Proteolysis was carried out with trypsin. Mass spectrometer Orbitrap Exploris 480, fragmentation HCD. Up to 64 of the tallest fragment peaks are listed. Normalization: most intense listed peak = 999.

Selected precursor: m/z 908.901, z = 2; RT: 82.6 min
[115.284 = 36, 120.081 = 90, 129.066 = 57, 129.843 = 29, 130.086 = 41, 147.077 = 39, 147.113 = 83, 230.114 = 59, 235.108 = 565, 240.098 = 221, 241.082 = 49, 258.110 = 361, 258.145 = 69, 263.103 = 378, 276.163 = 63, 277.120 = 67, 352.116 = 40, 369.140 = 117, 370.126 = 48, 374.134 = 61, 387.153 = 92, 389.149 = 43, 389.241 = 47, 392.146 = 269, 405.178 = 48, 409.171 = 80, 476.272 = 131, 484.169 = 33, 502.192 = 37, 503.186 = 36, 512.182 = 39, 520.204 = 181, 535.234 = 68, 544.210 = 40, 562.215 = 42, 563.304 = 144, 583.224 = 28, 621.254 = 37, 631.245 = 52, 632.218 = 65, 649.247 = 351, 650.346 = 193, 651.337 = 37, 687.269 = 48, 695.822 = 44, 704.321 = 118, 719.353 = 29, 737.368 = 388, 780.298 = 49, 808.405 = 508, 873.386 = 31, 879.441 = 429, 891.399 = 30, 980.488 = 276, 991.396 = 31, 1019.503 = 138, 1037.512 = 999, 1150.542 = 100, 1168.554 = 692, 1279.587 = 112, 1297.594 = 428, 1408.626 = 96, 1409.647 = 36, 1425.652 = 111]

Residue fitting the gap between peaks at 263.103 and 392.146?
Gap 129.043: glutamate (E), residue mass 129.043.

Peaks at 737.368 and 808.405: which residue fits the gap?
The spacing of 71.037 matches alanine (A), whose residue mass is 71.037.

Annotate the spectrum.
147.11 is y1 | 389.24 is y3 | 476.27 is y4 | 563.30 is y5 | 737.37 is y7 | 808.41 is y8 | 879.44 is y9 | 980.49 is y10 | 1037.51 is y11 | 1168.55 is y12 | 1297.59 is y13 | 1425.65 is y14 | 263.10 is b2 | 392.15 is b3 | 520.20 is b4 | 649.25 is b5 | 130.09 is y1-NH3 | 258.15 is y2-H2O | 719.35 is y7-H2O | 1019.50 is y11-H2O | 1150.54 is y12-H2O | 1279.59 is y13-H2O | 1408.63 is y14-NH3 | 704.32 is y14-H2O^2+ | 374.13 is b3-H2O | 502.19 is b4-H2O | 632.22 is b5-NH3 | 235.11 is a2 | 621.25 is a5 | 230.11 is internal GTA | 240.10 is internal EQ-H2O | 258.11 is internal EQ | 277.12 is internal FE | 369.14 is internal EQE-H2O | 387.15 is internal EQE | 389.15 is internal QEM | 405.18 is internal FEQ | 120.08 is Imm-F

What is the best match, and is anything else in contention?
DFEQEMGTAASSSSLEK [99%]

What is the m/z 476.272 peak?
m/z 476.272, ion y4, the last 4 residues (SLEK), charge 1+.

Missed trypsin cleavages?
No.